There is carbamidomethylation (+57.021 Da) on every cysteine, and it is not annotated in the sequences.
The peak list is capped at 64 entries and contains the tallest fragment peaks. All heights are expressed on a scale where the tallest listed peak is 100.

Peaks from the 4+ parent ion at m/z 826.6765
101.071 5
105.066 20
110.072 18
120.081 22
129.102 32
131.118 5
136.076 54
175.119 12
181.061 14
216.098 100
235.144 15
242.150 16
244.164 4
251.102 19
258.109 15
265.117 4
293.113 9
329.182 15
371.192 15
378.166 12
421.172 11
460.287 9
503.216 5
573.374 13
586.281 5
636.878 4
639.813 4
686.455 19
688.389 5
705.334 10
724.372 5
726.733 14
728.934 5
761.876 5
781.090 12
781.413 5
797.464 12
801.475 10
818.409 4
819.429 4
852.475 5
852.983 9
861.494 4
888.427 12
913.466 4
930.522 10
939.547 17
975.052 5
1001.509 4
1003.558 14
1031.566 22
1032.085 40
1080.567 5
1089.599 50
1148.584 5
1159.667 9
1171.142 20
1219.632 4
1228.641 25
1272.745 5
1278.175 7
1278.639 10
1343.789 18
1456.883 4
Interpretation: SQIQEYVDYN[Deamidated]GGAGVQHIALKTEDIITAIR
Match confidence: very strong, 98%
Could also be: none
Chemical formula: C145H231N39O49
Calculated mass: 3302.6783 Da
Precursor error: -0.4 ppm
Protein match: 4-hydroxyphenylpyruvate dioxygenase (HPD, P32754)
Residues: 250-279
Taxon: Homo sapiens
Peaks accounted for: 216.098 is b2, 136.076 is Y immonium, 1089.599 is y21(2+), 1032.085 is y20(2+), 1228.641 is y23(2+), 1031.566 is y9, 1171.142 is y22(2+), 686.455 is y6, 110.072 is H immonium, 1343.789 is y12, 939.547 is y17(2+), 242.150 is internal QI, 258.109 is internal QE, 329.182 is b3, 371.192 is internal IQE, 1003.558 is y19(2+), 726.733 is y21(3+), 573.374 is y5, 797.464 is y14(2+), 378.166 is internal YVD, 175.119 is y1, 781.090 is y22(3+), 421.172 is internal QEY, 801.475 is y7, 930.522 is y8, 1159.667 is y10, 293.113 is internal EY, 852.983 is y15-17(2+), 460.287 is y4, 1278.175 is y24(2+), 586.281 is b5, 975.052 is y18(2+), 688.389 is y20(3+), 1272.745 is y11, 728.934 is y13(2+), 101.071 is Q immonium, 819.429 is y23(3+), 1219.632 is y23-18(2+), 265.117 is internal EY-28, 636.878 is y11(2+), 1456.883 is y13, 861.494 is y15(2+)

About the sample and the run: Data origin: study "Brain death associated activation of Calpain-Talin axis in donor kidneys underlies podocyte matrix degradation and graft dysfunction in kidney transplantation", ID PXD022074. Source organism: Homo sapiens. Enzymatic digestion was performed using trypsin. Instrument of acquisition: Q Exactive HF.